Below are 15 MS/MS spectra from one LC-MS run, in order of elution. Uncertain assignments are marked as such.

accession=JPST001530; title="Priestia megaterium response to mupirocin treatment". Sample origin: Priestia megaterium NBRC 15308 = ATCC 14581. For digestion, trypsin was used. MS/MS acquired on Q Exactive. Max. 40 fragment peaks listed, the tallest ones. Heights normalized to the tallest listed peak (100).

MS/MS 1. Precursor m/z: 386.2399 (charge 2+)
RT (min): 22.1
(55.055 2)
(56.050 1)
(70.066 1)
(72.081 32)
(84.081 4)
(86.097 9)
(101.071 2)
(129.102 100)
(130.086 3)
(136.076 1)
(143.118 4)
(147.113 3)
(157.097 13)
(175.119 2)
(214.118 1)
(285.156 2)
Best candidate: GVGVQALK (0.90)
Modifications: none
Backbone bonds with an ion: 3 of 7
Interpreted peaks:
m/z 147.113: y1+
m/z 157.097: b2+
m/z 214.118: b3+
m/z 130.086: y1-NH3+
m/z 129.102: a2+
m/z 285.156: internal-GVQ
m/z 72.081: immonium V
m/z 84.081: immonium K-NH3
m/z 86.097: immonium L/I
m/z 101.071: immonium Q

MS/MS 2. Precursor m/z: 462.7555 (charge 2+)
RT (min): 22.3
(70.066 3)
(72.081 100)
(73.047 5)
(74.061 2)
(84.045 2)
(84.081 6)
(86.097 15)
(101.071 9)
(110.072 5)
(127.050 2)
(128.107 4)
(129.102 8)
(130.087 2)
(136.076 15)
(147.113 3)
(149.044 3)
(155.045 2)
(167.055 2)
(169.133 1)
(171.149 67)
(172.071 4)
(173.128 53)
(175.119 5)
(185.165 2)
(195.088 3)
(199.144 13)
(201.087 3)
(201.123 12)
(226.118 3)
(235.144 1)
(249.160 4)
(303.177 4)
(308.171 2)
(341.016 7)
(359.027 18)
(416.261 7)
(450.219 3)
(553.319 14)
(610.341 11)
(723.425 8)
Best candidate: VVYLSSEK (0.90)
Modifications: none
Backbone bonds with an ion: 3 of 7
Interpreted peaks:
m/z 147.113: y1+
m/z 450.219: y4+
m/z 199.144: b2+
m/z 129.102: y1-H2O+
m/z 130.087: y1-NH3+
m/z 171.149: a2+
m/z 173.128: internal-LS-CO
m/z 201.123: internal-LS
m/z 72.081: immonium V
m/z 84.045: immonium E-H2O
m/z 84.081: immonium K-NH3
m/z 86.097: immonium L/I
m/z 136.076: immonium Y

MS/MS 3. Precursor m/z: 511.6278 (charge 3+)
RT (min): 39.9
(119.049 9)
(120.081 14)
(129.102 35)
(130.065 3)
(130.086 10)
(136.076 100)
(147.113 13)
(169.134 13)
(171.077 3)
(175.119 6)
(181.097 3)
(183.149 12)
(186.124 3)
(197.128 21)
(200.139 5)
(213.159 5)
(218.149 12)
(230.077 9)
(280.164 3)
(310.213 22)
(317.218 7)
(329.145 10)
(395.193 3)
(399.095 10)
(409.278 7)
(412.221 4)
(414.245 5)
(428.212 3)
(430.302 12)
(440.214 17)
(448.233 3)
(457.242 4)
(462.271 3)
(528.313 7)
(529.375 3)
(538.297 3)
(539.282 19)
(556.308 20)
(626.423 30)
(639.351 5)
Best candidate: KVDNVYSTPVLVAK (0.99)
Modifications: none
Backbone bonds with an ion: 8 of 13
Interpreted peaks:
m/z 147.113: y1+
m/z 218.149: y2+
m/z 317.218: y3+
m/z 430.302: y4+
m/z 529.375: y5+
m/z 626.423: y6+
m/z 457.242: b4+
m/z 556.308: b5+
m/z 129.102: y1-H2O+
m/z 130.086: y1-NH3+
m/z 200.139: y2-H2O+
m/z 440.214: b4-NH3+
m/z 538.297: b5-H2O+
m/z 539.282: b5-NH3+
m/z 395.193: b7-NH3++
m/z 528.313: a5+
m/z 169.134: internal-PV-CO
m/z 197.128: internal-PV
m/z 213.159: internal-VL
m/z 230.077: internal-DN
m/z 310.213: internal-PVL
m/z 329.145: internal-VDN
m/z 409.278: internal-PVLV
m/z 428.212: internal-VDNV
m/z 136.076: immonium Y

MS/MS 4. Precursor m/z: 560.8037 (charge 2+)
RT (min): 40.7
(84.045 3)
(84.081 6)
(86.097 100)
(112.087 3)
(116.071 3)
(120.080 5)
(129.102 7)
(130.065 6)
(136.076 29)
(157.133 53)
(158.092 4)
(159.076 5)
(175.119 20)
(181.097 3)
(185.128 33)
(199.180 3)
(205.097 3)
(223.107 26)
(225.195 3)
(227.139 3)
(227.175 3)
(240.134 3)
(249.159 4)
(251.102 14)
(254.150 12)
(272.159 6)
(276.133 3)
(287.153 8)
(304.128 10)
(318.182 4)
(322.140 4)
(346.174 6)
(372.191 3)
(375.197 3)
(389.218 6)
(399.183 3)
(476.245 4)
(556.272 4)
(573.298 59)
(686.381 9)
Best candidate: LASYLPTAER (0.99)
Modifications: none
Backbone bonds with an ion: 7 of 9
Interpreted peaks:
m/z 175.119: y1+
m/z 375.197: y3+
m/z 476.245: y4+
m/z 573.298: y5+
m/z 287.153: y5++
m/z 686.381: y6+
m/z 185.128: b2+
m/z 272.159: b3+
m/z 158.092: y1-NH3+
m/z 556.272: y5-NH3+
m/z 254.150: b3-H2O+
m/z 157.133: a2+
m/z 159.076: internal-AS
m/z 223.107: internal-SY-CO
m/z 251.102: internal-SY
m/z 304.128: internal-ASY-H2O
m/z 322.140: internal-ASY
m/z 399.183: internal-PTAE
m/z 84.045: immonium E-H2O
m/z 86.097: immonium L/I
m/z 112.087: immonium R-NH3
m/z 136.076: immonium Y

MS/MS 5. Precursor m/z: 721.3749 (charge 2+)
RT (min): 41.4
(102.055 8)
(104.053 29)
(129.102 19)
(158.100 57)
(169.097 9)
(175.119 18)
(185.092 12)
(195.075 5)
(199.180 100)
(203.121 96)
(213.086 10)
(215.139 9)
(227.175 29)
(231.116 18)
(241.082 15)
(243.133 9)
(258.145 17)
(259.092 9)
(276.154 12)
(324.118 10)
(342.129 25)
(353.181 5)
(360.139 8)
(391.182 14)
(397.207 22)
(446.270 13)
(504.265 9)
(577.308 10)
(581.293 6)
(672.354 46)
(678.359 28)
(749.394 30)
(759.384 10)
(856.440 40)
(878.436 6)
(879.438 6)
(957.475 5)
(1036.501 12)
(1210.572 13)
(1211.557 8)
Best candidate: LIEETPSPALDEK (0.99)
Modifications: none
Backbone bonds with an ion: 7 of 12
Interpreted peaks:
m/z 276.154: y2+
m/z 391.182: y3+
m/z 504.265: y4+
m/z 672.354: y6+
m/z 759.384: y7+
m/z 856.440: y8+
m/z 227.175: b2+
m/z 129.102: y1-H2O+
m/z 258.145: y2-H2O+
m/z 199.180: a2+
m/z 342.129: internal-EET-H2O
m/z 353.181: internal-PSPA
m/z 360.139: internal-EET
m/z 397.207: internal-PALD
m/z 581.293: internal-PSPALD
m/z 102.055: immonium E
Looks chimeric with: MVSSGTEATMSALR, 2+, precursor 720.84. Ions: y1+ 175.119, b2+ 231.116, y4+ 446.270, y5+ 577.308, y6+ 678.359, y7+ 749.394, y8+ 878.436, y10+ 1036.501, y12+ 1210.572

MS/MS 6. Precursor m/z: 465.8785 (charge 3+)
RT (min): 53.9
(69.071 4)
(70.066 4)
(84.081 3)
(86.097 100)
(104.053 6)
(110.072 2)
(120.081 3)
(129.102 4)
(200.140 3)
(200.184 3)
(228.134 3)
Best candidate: MAHIFSDMMQGK (0.60)
Interpreted peaks:
m/z 129.102: y1-H2O+
m/z 84.081: immonium K-NH3
m/z 86.097: immonium L/I
m/z 104.053: immonium M
m/z 110.072: immonium H
m/z 120.081: immonium F

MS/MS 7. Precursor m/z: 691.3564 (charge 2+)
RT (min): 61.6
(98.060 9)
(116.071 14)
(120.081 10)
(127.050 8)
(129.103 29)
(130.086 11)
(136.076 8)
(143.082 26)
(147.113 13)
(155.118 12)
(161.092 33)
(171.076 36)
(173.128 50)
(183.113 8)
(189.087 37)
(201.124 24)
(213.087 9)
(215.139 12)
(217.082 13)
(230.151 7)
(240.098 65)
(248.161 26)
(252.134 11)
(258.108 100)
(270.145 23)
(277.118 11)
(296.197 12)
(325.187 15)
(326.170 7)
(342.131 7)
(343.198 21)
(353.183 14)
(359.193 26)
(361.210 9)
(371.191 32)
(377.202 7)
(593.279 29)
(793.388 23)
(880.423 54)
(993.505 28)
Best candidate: TSSILSSLSEETK (0.99)
Modifications: none
Backbone bonds with an ion: 8 of 12
Interpreted peaks:
m/z 147.113: y1+
m/z 248.161: y2+
m/z 377.202: y3+
m/z 593.279: y5+
m/z 793.388: y7+
m/z 880.423: y8+
m/z 993.505: y9+
m/z 189.087: b2+
m/z 129.103: y1-H2O+
m/z 130.086: y1-NH3+
m/z 230.151: y2-H2O+
m/z 359.193: y3-H2O+
m/z 171.076: b2-H2O+
m/z 258.108: b3-H2O+
m/z 371.191: b4-H2O+
m/z 161.092: a2+
m/z 173.128: internal-SI-CO
m/z 183.113: internal-SI-H2O
m/z 201.124: internal-SI
m/z 217.082: internal-SE

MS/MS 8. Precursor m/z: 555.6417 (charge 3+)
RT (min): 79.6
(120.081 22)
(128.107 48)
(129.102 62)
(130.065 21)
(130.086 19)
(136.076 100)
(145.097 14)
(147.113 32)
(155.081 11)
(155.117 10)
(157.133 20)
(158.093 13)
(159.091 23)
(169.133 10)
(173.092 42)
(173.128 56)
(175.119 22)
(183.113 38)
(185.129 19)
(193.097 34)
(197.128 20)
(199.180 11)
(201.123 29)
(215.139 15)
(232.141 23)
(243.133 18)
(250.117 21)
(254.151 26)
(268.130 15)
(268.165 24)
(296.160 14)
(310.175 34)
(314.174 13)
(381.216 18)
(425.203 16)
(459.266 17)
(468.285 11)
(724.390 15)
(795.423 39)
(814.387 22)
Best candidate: VTALTPSTVATELAYK (0.90)
Modifications: none
Backbone bonds with an ion: 6 of 15
Interpreted peaks:
m/z 147.113: y1+
m/z 310.175: y2+
m/z 381.216: y3+
m/z 724.390: y6+
m/z 795.423: y7+
m/z 201.123: b2+
m/z 129.102: y1-H2O+
m/z 130.086: y1-NH3+
m/z 183.113: b2-H2O+
m/z 254.151: b3-H2O+
m/z 468.285: b5-H2O+
m/z 173.128: a2+
m/z 145.097: internal-TA-CO
m/z 155.081: internal-TA-H2O
m/z 157.133: internal-AL-CO
m/z 173.092: internal-TA
m/z 185.129: internal-AL
m/z 197.128: internal-LT-H2O
m/z 215.139: internal-LT
m/z 243.133: internal-EL
m/z 136.076: immonium Y

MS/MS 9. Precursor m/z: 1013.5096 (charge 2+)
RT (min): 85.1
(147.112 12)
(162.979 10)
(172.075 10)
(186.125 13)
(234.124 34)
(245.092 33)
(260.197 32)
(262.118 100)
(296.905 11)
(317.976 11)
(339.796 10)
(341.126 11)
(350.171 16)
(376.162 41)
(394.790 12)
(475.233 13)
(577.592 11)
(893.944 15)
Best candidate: NFNVEQDDDKLVSYVLK (0.90)
Modifications: none
Backbone bonds with an ion: 5 of 16
Interpreted peaks:
m/z 147.112: y1+
m/z 260.197: y2+
m/z 262.118: b2+
m/z 376.162: b3+
m/z 475.233: b4+
m/z 245.092: b2-NH3+
m/z 234.124: a2+
m/z 350.171: internal-VSY

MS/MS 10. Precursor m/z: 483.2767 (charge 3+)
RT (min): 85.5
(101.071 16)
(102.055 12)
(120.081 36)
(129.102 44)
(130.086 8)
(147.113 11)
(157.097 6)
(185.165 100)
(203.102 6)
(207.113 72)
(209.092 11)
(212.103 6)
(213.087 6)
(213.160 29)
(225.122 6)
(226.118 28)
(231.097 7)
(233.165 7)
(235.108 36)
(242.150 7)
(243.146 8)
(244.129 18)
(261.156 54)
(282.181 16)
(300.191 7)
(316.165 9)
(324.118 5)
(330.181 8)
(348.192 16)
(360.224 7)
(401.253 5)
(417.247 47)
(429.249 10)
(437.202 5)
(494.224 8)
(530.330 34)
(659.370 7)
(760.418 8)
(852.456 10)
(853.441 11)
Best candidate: LVSFLQTELGVNK (0.99)
Modifications: none
Backbone bonds with an ion: 9 of 12
Interpreted peaks:
m/z 147.113: y1+
m/z 261.156: y2+
m/z 360.224: y3+
m/z 417.247: y4+
m/z 530.330: y5+
m/z 659.370: y6+
m/z 760.418: y7+
m/z 213.160: b2+
m/z 300.191: b3+
m/z 129.102: y1-H2O+
m/z 130.086: y1-NH3+
m/z 243.146: y2-H2O+
m/z 244.129: y2-NH3+
m/z 282.181: b3-H2O+
m/z 429.249: b4-H2O+
m/z 185.165: a2+
m/z 157.097: internal-GV
m/z 203.102: internal-TE-CO
m/z 207.113: internal-SF-CO
m/z 213.087: internal-TE-H2O
m/z 231.097: internal-TE
m/z 235.108: internal-SF
m/z 242.150: internal-LQ
m/z 330.181: internal-SFL-H2O
m/z 348.192: internal-SFL
m/z 101.071: immonium Q
m/z 102.055: immonium E
m/z 120.081: immonium F

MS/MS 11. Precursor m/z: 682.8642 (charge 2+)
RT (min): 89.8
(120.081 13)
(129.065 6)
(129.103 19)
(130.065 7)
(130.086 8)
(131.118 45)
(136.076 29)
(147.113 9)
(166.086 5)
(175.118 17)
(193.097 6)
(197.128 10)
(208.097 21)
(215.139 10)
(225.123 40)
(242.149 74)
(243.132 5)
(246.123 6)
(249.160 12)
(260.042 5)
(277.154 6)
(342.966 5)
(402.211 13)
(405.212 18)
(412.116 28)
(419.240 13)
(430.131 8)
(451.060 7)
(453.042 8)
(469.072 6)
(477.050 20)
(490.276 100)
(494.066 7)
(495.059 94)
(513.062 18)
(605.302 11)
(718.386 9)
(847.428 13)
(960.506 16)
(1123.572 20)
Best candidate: IQYLELDAPFR (0.99)
Modifications: none
Backbone bonds with an ion: 8 of 10
Interpreted peaks:
m/z 175.118: y1+
m/z 419.240: y3+
m/z 490.276: y4+
m/z 605.302: y5+
m/z 718.386: y6+
m/z 847.428: y7+
m/z 960.506: y8+
m/z 1123.572: y9+
m/z 242.149: b2+
m/z 405.212: b3+
m/z 402.211: y3-NH3+
m/z 225.123: b2-NH3+
m/z 215.139: internal-LE-CO
m/z 243.132: internal-LE
m/z 249.160: internal-YL-CO
m/z 277.154: internal-YL
m/z 120.081: immonium F
m/z 136.076: immonium Y

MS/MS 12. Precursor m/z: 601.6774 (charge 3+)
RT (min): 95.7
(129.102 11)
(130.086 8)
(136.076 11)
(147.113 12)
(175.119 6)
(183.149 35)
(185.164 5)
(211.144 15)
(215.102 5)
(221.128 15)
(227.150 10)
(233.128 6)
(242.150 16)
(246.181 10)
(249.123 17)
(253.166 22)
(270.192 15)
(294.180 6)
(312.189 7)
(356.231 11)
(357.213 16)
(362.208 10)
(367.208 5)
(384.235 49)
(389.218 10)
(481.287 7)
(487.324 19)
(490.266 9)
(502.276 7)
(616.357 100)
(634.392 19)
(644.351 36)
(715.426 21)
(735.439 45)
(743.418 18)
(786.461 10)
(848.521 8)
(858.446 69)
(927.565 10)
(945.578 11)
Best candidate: LRNPYVDPLTFLQVK (0.99)
Modifications: none
Backbone bonds with an ion: 12 of 14
Interpreted peaks:
m/z 147.113: y1+
m/z 246.181: y2+
m/z 487.324: y4+
m/z 634.392: y5+
m/z 735.439: y6+
m/z 848.521: y7+
m/z 945.578: y8+
m/z 270.192: b2+
m/z 384.235: b3+
m/z 481.287: b4+
m/z 644.351: b5+
m/z 743.418: b6+
m/z 858.446: b7+
m/z 129.102: y1-H2O+
m/z 130.086: y1-NH3+
m/z 356.231: y3-H2O+
m/z 357.213: y3-NH3+
m/z 927.565: y8-H2O+
m/z 253.166: b2-NH3+
m/z 367.208: b3-NH3+
m/z 616.357: a5+
m/z 715.426: a6+
m/z 183.149: internal-PL-CO
m/z 211.144: internal-PL
m/z 215.102: internal-VD
m/z 221.128: internal-TF-CO
m/z 242.150: internal-LQ
m/z 249.123: internal-TF
m/z 294.180: internal-PLT-H2O
m/z 312.189: internal-PLT
m/z 362.208: internal-LTF
m/z 389.218: internal-FLQ
m/z 490.266: internal-TFLQ
m/z 136.076: immonium Y

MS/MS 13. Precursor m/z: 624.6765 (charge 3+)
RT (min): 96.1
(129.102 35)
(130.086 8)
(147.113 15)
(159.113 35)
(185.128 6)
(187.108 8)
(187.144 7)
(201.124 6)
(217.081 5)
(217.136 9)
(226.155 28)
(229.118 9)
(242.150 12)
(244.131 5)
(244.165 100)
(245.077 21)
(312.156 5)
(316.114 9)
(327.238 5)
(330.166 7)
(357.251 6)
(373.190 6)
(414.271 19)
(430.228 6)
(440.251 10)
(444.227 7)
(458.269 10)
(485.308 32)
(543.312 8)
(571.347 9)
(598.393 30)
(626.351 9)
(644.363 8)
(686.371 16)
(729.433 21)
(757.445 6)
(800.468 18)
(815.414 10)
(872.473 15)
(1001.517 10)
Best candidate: SVKDLTLDEAAMLAGLPK (0.99)
Modifications: none
Backbone bonds with an ion: 15 of 17
Interpreted peaks:
m/z 147.113: y1+
m/z 244.165: y2+
m/z 357.251: y3+
m/z 414.271: y4+
m/z 485.308: y5+
m/z 598.393: y6+
m/z 729.433: y7+
m/z 800.468: y8+
m/z 187.108: b2+
m/z 430.228: b4+
m/z 543.312: b5+
m/z 644.363: b6+
m/z 757.445: b7+
m/z 872.473: b8+
m/z 1001.517: b9+
m/z 129.102: y1-H2O+
m/z 130.086: y1-NH3+
m/z 226.155: y2-H2O+
m/z 626.351: b6-H2O+
m/z 159.113: a2+
m/z 185.128: internal-LA
m/z 201.124: internal-DL-CO
m/z 217.081: internal-DE-CO
m/z 229.118: internal-DL
m/z 242.150: internal-LAG
m/z 244.131: internal-KD
m/z 245.077: internal-DE
m/z 312.156: internal-DLT-H2O
m/z 316.114: internal-DEA
m/z 330.166: internal-DLT
m/z 373.190: internal-MLAG

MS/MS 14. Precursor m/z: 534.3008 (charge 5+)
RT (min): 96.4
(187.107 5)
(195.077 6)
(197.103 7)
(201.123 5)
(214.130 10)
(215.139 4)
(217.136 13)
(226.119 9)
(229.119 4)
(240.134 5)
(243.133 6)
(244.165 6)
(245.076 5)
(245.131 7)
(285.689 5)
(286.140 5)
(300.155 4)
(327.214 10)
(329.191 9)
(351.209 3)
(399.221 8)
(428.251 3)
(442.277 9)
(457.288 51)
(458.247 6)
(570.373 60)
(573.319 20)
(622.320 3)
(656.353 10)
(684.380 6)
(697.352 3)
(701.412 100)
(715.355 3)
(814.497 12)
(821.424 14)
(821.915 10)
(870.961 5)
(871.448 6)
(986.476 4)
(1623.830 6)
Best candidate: VGSVDEKVEAAKELGLDIIMIGRPK (0.90)
Modifications: none
Backbone bonds with an ion: 7 of 24
Interpreted peaks:
m/z 244.165: y2+
m/z 457.288: y4+
m/z 570.373: y5+
m/z 285.689: y5++
m/z 701.412: y6+
m/z 351.209: y6++
m/z 814.497: y7+
m/z 715.355: b7+
m/z 870.961: b17++
m/z 656.353: b19+++
m/z 684.380: y6-NH3+
m/z 226.119: b3-H2O+
m/z 697.352: b7-H2O+
m/z 187.107: internal-SV
m/z 201.123: internal-VE-CO
m/z 214.130: internal-GR
m/z 215.139: internal-EL-CO
m/z 217.136: internal-IM-CO
m/z 229.119: internal-VE
m/z 243.133: internal-EL
m/z 245.076: internal-DE
m/z 245.131: internal-IM
m/z 286.140: internal-GLD
m/z 300.155: internal-VEA
m/z 327.214: internal-IGR
m/z 399.221: internal-LGLD
m/z 428.251: internal-KVEA

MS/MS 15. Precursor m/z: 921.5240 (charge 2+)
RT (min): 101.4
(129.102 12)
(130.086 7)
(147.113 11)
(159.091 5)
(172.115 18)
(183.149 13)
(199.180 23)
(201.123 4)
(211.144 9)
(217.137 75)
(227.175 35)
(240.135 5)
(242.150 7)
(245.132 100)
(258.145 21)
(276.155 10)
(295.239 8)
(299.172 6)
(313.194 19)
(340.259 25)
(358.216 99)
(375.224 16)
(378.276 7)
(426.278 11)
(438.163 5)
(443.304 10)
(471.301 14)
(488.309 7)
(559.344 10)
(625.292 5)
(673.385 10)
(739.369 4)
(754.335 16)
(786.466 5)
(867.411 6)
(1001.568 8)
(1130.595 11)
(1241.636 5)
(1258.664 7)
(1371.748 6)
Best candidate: MLLLLQENTLNALVEK (0.99)
Modifications: none
Backbone bonds with an ion: 13 of 15
Interpreted peaks:
m/z 147.113: y1+
m/z 276.155: y2+
m/z 375.224: y3+
m/z 488.309: y4+
m/z 559.344: y5+
m/z 673.385: y6+
m/z 786.466: y7+
m/z 1001.568: y9+
m/z 1130.595: y10+
m/z 1258.664: y11+
m/z 1371.748: y12+
m/z 245.132: b2+
m/z 358.216: b3+
m/z 471.301: b4+
m/z 129.102: y1-H2O+
m/z 130.086: y1-NH3+
m/z 258.145: y2-H2O+
m/z 1241.636: y11-NH3+
m/z 217.137: a2+
m/z 443.304: a4+
m/z 199.180: internal-LL-CO
m/z 227.175: internal-LL
m/z 242.150: internal-LQ
m/z 299.172: internal-LNA
m/z 340.259: internal-LLL